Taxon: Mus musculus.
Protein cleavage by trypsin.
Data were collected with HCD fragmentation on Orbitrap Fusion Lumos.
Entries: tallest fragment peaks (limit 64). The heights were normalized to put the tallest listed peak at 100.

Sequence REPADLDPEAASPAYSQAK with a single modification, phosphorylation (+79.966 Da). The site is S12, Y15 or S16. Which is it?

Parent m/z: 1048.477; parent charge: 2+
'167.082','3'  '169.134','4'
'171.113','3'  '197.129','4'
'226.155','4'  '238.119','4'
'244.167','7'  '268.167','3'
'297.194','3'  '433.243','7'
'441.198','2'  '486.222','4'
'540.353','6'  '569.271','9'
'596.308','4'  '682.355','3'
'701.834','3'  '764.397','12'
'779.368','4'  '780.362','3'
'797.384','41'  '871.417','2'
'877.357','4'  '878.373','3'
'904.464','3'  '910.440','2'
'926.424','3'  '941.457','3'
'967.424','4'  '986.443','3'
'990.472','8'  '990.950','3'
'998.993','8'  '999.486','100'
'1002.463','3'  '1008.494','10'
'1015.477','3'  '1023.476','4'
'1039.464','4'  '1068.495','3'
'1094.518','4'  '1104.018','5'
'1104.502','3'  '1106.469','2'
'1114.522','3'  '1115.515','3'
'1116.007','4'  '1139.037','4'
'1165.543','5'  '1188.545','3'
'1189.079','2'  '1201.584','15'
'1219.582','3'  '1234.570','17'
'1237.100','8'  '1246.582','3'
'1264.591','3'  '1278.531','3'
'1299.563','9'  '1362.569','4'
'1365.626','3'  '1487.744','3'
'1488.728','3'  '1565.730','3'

Ion(s) y5+ at 596.308 and y7+ at 764.397: match for S12, no match for Y15. The assignment to S12 agrees with y4+ at 433.243, y5+ at 596.308 and y7+ at 764.397, while the assignment to S16 does not. The modification resides on S12; written in full, REPADLDPEAAS[+79.9663]PAYSQAK.

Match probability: 99%
Peak assignments:
433.243: y4+
441.198: int DLDP
569.271: b5+
596.308: y5+
682.355: b6+
701.834: b14-H3PO4++
764.397: y7+
779.368: b7-H2O+
780.362: b7-NH3+
797.384: b7+
904.464: y9-H3PO4+
926.424: b18-H3PO4++
999.486: precursor-H3PO4++
1023.476: b9+
1039.464: precursor-H2O++
1094.518: b10+
1165.543: b11+
1201.584: y12-H3PO4+
1234.570: b12-H3PO4+
1299.563: y12+
1565.730: b15-H3PO4+